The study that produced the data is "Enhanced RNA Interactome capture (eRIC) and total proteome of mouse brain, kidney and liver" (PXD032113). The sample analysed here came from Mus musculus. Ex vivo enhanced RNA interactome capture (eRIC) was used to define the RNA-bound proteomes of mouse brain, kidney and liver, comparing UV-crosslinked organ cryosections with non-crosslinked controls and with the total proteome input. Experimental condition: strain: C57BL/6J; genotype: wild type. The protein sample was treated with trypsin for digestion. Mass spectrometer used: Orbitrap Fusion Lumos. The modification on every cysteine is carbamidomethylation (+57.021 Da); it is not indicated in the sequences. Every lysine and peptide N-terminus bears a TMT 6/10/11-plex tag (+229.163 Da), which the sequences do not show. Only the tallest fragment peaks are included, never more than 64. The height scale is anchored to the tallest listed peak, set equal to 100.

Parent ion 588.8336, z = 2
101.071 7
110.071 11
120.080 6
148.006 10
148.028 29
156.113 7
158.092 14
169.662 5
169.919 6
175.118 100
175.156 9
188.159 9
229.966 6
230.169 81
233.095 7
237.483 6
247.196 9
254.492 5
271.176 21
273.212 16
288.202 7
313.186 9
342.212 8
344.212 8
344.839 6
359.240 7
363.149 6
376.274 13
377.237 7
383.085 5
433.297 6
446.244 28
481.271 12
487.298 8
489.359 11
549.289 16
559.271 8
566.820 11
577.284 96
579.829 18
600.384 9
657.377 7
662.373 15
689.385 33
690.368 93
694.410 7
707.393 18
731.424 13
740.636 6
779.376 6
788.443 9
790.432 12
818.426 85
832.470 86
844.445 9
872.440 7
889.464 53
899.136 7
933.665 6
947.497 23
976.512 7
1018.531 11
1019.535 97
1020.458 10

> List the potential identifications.
DTMLQALR, 99%

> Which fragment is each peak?
175.118: y1
288.202: y2
359.240: y3
487.298: y4
600.384: y5
731.424: y6
832.470: y7
446.244: b2
577.284: b3
690.368: b4
818.426: b5
889.464: b6
158.092: y1-17
271.176: y2-17
342.212: y3-17
559.271: b3-18
872.440: b6-17
549.289: a3
662.373: a4
790.432: a5
579.829: p-18^2
233.095: internal TM
313.186: internal LQA
101.071: immonium Q
230.169: whole tag